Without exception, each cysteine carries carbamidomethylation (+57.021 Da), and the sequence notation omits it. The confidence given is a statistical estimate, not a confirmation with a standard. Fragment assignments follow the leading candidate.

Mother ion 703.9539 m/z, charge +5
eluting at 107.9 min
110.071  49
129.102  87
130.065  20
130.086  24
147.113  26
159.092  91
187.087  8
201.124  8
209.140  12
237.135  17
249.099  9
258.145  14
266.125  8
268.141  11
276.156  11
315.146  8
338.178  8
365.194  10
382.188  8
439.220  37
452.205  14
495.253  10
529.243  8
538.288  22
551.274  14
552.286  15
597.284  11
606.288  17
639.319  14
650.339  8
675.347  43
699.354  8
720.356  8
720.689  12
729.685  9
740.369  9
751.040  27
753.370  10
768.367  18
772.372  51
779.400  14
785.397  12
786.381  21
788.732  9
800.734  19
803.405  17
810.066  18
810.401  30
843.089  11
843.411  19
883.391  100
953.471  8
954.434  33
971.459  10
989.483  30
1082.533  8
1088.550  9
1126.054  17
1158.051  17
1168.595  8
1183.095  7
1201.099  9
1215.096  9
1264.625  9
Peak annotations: 147.113 [y1 +K], 276.156 [y2 +E], 439.220 [y3 +Y], 538.288 [y4 +V], 675.347 [y5 +H], 338.178 [y5^2+], 803.405 [y6 +Q], 989.483 [y7 +W], 1088.550 [y8 +V], 268.141 [b2 +[-17.0265]-QR], 552.286 [b6], 639.319 [b7 +S], 768.367 [b8 +E], 883.391 [b9 +D], 954.434 [b10 +A], 1082.533 [b11 +K], 606.288 [b12^2+ +E], 729.685 [b19^3+], 753.370 [b20^3+ +A], 1158.051 [b21^2+ +G], 772.372 [b21^3+], 810.066 [b22^3+ +I], 843.089 [b23^3+ +V], 129.102 [y1-H2O], 130.086 [y1-NH3], 258.145 [y2-H2O], 785.397 [y6-H2O], 786.381 [y6-NH3], 597.284 [b12-H2O^2+], 740.369 [a8], 209.140 [internal-HV-CO], 237.135 [internal-HV], 266.125 [internal-QH], 315.146 [internal-WQ], 365.194 [internal-QHV], 452.205 [internal-WQH], 529.243 [internal-HVYE], 551.274 [internal-VWQH], 110.071 [Imm-H], 159.092 [Imm-W], 810.401 [b22^3+ iso1]
Shortlist:
- [-17.0265]-QRLGGGSEDAKEIM[+15.9949]QHRFFAGIVWQHVYEK 99%
Elemental formula: C158H235N45O45S
Bonds covered: 19 of 29
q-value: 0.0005
From protein: RAC-alpha serine/threonine-protein kinase (AKT1, P31749)
Taxon: Homo sapiens
Observed mass: 3514.733 Da

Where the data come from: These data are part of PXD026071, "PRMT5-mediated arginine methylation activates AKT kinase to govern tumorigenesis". This one is from Homo sapiens. HA-AKT1 immunoprecipitated from transfected HEK293T cells, SDS-PAGE band excised, trypsin digested; EASY nLC 1200, C18 50 cm column, 180 min gradient; Orbitrap Fusion Lumos DDA with HCD; MaxQuant search. The sample: strain: HEK293T; material: cells; genotype: HA-AKT1 overexpression; time: 48 h post transfection; extract: HA immunoprecipitation, AKT1 gel band. The proteins underwent trypsin digestion. The instrument was Orbitrap Fusion Lumos, and the fragmentation method was HCD.